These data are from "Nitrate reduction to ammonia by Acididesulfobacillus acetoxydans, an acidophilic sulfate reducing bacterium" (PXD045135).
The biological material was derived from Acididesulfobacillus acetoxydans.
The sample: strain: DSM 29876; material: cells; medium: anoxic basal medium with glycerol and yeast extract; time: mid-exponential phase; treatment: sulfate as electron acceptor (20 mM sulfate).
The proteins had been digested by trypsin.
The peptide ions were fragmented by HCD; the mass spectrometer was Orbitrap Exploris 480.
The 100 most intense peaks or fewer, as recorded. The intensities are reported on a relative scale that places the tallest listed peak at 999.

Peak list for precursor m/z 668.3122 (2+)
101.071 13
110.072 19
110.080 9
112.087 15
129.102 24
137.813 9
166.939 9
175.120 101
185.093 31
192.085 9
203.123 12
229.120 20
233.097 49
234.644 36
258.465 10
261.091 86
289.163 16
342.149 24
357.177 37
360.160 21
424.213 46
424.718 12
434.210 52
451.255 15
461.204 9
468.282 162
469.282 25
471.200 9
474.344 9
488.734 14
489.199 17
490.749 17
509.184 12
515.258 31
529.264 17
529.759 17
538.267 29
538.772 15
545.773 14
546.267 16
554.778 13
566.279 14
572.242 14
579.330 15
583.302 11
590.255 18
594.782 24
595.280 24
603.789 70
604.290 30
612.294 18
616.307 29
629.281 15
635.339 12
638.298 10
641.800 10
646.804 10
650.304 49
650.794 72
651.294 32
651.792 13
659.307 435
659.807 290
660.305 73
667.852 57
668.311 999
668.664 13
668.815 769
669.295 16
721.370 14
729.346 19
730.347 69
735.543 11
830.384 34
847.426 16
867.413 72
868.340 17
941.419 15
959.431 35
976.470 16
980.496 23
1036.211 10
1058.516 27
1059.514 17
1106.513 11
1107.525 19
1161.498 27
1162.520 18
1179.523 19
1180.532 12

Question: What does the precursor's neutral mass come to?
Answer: 1334.610 Da, obtained as 2 × (m/z − 1.00728).

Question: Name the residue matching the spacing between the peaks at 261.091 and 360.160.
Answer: A gap of 99.069 fits valine (V), residue mass 99.068.

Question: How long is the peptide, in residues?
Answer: Length: 10 residues.

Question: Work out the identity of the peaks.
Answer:
y1: 175.120
y3: 468.282
y4: 583.302
y6: 847.426
y6^2: 424.213
y7: 976.470
y7^2: 488.734
y8^2: 538.267
y9^2: 603.789
b2: 261.091
b3: 360.160
b4: 489.199
b5: 590.255
b7: 868.340
b9: 1161.498
y3-NH3: 451.255
y4-NH3: 566.279
y5-NH3: 729.346
y6-NH3: 830.384
y7-NH3: 959.431
y8-NH3: 1058.516
y8-H2O^2: 529.264
y8-NH3^2: 529.759
y9-H2O^2: 594.782
b3-H2O: 342.149
b4-H2O: 471.200
b5-H2O: 572.242
a2: 233.097
a4: 461.204
precursor-H2O^2: 659.307
precursor^2: 668.311
VE internal: 229.120
H immonium: 110.072
R-NH3 immonium: 112.087
y6^2 isotope: 424.718
y3 isotope: 469.282
y8^2 isotope: 538.772
y9-H2O^2 isotope: 595.280
y9^2 isotope: 604.290
precursor-H2O^2 isotope: 659.807
precursor-H2O^2 2nd isotope: 660.305
precursor^2 isotope: 668.815
y8-NH3 isotope: 1059.514

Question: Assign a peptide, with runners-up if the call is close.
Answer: EMVETYDHRR
Match confidence: 99%

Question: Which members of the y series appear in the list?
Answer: y1, y3, y4, y6, y7, y8 and y9.

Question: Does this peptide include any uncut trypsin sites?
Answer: 1 missed: after R9.

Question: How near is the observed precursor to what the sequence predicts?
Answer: The theoretical m/z is 668.3091, which gives an error of +4.6 ppm.